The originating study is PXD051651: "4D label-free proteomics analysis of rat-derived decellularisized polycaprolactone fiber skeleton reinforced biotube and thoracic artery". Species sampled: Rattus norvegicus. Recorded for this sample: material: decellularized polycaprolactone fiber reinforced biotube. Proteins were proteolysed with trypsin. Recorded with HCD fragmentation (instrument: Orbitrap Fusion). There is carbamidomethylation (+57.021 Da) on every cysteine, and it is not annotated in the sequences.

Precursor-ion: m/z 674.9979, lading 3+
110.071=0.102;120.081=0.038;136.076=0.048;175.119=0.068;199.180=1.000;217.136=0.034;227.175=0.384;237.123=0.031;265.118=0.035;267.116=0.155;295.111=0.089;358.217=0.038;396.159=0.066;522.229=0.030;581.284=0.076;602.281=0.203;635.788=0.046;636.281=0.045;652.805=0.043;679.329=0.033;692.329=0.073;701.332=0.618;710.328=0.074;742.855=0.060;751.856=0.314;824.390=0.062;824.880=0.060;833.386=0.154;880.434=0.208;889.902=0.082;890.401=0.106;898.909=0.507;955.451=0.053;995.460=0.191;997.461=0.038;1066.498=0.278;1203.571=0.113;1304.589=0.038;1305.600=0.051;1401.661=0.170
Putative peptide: LIMYTPTHADGLEMQFR, 99%
Modifications: none | Elemental formula: C90H139N23O26S2 | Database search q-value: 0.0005 | Observed mass: 2021.972 Da | Cleavage: one end was not made by the enzyme
Fragment matches:
110.071	immonium H
120.081	immonium F
136.076	immonium Y
175.119	y1
199.180	a2
227.175	b2
237.123	int YT-28
265.118	int YT
267.116	int MY-28
295.111	int MY
358.217	b3
396.159	int MYT
522.229	int PTHAD
581.284	y4
602.281	y10^2
652.805	y11^2
701.332	y12^2
710.328	y5
742.855	y13-18^2
751.856	y13^2
824.390	y14-18^2
824.880	y14-17^2
833.386	y14^2
880.434	y7
889.902	y15-18^2
890.401	y15-17^2
898.909	y15^2
955.451	y16^2
995.460	y8
1066.498	y9
1401.661	y12